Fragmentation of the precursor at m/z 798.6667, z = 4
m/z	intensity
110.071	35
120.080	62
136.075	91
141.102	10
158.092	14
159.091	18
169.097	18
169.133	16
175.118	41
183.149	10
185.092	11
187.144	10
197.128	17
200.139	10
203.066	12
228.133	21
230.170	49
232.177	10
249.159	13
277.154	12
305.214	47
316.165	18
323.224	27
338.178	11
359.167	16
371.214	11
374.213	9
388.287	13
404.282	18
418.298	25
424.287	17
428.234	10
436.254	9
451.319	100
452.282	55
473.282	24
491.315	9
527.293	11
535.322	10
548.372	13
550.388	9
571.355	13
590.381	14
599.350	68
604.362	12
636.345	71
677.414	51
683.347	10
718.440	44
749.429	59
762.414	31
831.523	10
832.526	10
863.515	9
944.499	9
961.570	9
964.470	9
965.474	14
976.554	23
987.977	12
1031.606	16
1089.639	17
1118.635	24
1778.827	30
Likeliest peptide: [+304.2071]-FFYSDQNVDSRDPVQLNLLYVQAR
Estimated confidence: 99%
Formula: C138[13C]7H220N36[15N]2O43 | Calculated mass: 3190.6372 Da | Share of listed intensity explained: 54% | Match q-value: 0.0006 | Measured neutral mass: 3190.638 Da
Fragment assignments: 136.08 is imm. Y, 636.35 is y5, 599.35 is b2, 120.08 is imm. F, 749.43 is y6, 452.28 is b1, 305.21 is intact tag, 175.12 is y1, 762.41 is b3, 1778.83 is b12, 473.28 is y4, 976.55 is y8, 228.13 is internal-VQ, 197.13 is internal-PV, 424.29 is a1, 1089.64 is y9, 359.17 is internal-DSR, 169.13 is internal-PV-CO, 158.09 is y1-NH3, 249.16 is internal-LY-CO, 571.36 is a2, 203.07 is internal-SD, 987.98 is b14(2+), 277.15 is internal-LY, 200.14 is internal-VQ-CO, 374.21 is y3, 964.47 is b5
Looks chimeric with: [+304.2071]-VSVQLEASPAFLAVPEK[+304.2071] (3+, m/z 798.47): 451.32 is y1, 491.32 is b2, 590.38 is b3, 677.41 is y3, 718.44 is b4, 831.52 is b5, 1031.61 is b7, 1118.64 is b8

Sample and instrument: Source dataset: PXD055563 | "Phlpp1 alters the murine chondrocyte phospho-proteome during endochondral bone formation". Sample organism: Mus musculus. Recorded for this sample: material: chondrocytes; extract: total protein (unenriched); fraction: 12. Digestion of the proteins employed trypsin. The mass spectrometer used for acquisition was Orbitrap Fusion Lumos.